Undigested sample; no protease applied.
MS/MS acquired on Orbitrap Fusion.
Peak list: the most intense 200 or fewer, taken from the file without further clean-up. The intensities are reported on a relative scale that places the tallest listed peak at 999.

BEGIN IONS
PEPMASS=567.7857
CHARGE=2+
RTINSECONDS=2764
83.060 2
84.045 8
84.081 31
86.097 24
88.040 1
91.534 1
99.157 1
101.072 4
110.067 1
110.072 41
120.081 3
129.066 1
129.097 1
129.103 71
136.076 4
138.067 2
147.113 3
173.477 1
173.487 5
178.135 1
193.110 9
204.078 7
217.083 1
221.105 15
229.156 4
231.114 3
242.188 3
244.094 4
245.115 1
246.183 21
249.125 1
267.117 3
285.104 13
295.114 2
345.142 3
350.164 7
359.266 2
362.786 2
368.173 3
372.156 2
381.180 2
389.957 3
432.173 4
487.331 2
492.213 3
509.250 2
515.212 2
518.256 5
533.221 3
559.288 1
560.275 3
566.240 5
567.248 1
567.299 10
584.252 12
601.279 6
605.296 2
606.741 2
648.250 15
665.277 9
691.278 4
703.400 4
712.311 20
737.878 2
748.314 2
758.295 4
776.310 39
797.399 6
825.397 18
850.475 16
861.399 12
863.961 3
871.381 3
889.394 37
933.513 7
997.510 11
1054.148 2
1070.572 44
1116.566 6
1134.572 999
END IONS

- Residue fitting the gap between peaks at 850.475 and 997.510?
  The spacing comes out at 147.035. That corresponds to methionine (M) with oxidation, residue mass 147.035.

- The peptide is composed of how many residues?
  The peptide has 9 residues.

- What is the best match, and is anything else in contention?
    HM[Oxidation]FTDQIKV [99%]

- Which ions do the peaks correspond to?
  - 84.045: imm(Q-NH3)
- 84.081: imm(K-NH3)
- 86.097: imm(L/I)
- 88.040: imm(D)
- 101.072: imm(Q)
- 110.072: imm(H)
- 120.081: imm(F)
- 221.105: b2-CH4SO
- 229.156: y2-NH3
- 246.183: y2
- 267.117: b4^2
- 285.104: b2
- 359.266: y3
- 368.173: b3-CH4SO
- 432.173: b3
- 487.331: y4
- 509.250: b8^2
- 515.212: b4-H2O
- 533.221: b4
- 584.252: b5-CH4SO
- 648.250: b5
- 703.400: y6
- 712.311: b6-CH4SO
- 748.314: a6
- 758.295: b6-H2O
- 776.310: b6
- 825.397: b7-CH4SO
- 850.475: y7
- 861.399: a7
- 871.381: b7-H2O
- 889.394: b7
- 933.513: y8-CH4SO
- 997.510: y8
- 1134.572: p

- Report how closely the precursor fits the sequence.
  Taking 567.7842 as the calculated m/z, the error equals +2.6 ppm.

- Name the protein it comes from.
  MORC family CW-type zinc finger protein 3 (MORC3, Q14149), residues 718 to 726.

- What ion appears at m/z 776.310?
  m/z 776.310 is b6: the first 6 residues (HMFTDQ), charge 1+.

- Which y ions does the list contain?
  y2, y3, y4, y6, y7 and y8.